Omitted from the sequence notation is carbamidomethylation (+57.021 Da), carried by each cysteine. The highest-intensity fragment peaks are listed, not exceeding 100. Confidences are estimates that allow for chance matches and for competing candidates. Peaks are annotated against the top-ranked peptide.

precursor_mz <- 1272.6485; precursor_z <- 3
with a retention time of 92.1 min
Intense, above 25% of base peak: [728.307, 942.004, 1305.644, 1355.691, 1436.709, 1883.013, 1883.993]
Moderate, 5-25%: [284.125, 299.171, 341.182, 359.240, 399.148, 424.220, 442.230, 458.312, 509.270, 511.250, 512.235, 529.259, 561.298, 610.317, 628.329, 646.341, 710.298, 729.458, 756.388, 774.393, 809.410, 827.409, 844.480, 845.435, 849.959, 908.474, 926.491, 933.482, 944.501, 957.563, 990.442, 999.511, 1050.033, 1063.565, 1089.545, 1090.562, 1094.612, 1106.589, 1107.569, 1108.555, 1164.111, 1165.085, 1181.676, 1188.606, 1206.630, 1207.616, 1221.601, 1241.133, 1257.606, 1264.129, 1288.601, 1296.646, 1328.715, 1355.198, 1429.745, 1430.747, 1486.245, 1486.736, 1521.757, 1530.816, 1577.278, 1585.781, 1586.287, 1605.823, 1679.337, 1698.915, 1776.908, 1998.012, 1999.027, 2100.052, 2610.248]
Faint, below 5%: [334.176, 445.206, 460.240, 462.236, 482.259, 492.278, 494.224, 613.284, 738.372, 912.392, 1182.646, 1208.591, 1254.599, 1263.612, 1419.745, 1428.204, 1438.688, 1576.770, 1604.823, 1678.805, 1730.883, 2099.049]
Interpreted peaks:
1305.644	y25^2+
1883.013	y18
942.004	y18^2+
1355.691	y26^2+ 13C
1436.709	y27^2+
1486.736	b29^2+
827.409	b9-H2O
1698.915	y16
1107.569	b11
628.329	b7-H2O
845.435	b9
1355.198	y26^2+
944.501	b10
1586.287	y30^2+ 13C
729.458	y7
849.959	y16^2+
926.491	b10-H2O
1089.545	b11-H2O
1577.278	y30-NH3^2+
1521.757	y29^2+
1486.245	y28^2+
1999.027	y19 13C
1106.589	y21^2+
844.480	y8
1090.562	b11-NH3
1296.646	y25-H2O^2+
1206.630	b12
1181.676	y11
774.393	b8
529.259	b6-H2O
756.388	b8-H2O
359.240	y3
1164.111	y22^2+
512.235	PADDL internal
458.312	y4
1585.781	y30^2+
2610.248	y25
1530.816	y14
1998.012	y19
399.148	PADD internal
442.230	b5-H2O
1430.747	y13 13C
299.171	VQA internal
1429.745	y13
341.182	b4-H2O
2100.052	b21-H2O
646.341	b7
1094.612	y10
1328.715	y12
1050.033	y20^2+
1188.606	b12-H2O
284.125	PAD internal
957.563	y9
1776.908	b35-H2O^2+
999.511	y19^2+
1221.601	y23^2+
933.482	y18-NH3^2+
460.240	b5
1428.204	y27-NH3^2+
2099.049	y20
334.176	AVY internal
613.284	PADDLT internal
462.236	QAVY internal
1576.770	y30-H2O^2+
Assignment: TGSITSVQAVYVPADDLTDPSPATTFSHLDATVVLAR
Chance of being right: 99%
Chemical formula: C168H267N43O58 | Intensity explained: 71% | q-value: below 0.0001 | Precursor neutral mass: 3814.924 Da | Residues whose order the peaks leave open: T1-T5, S6-V7, P13-A14, P20-S21, P22-A23, A31-V33, L35-R37

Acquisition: Enzyme used for proteolysis: trypsin. MS instrument: Q Exactive HF-X | fragmentation: HCD.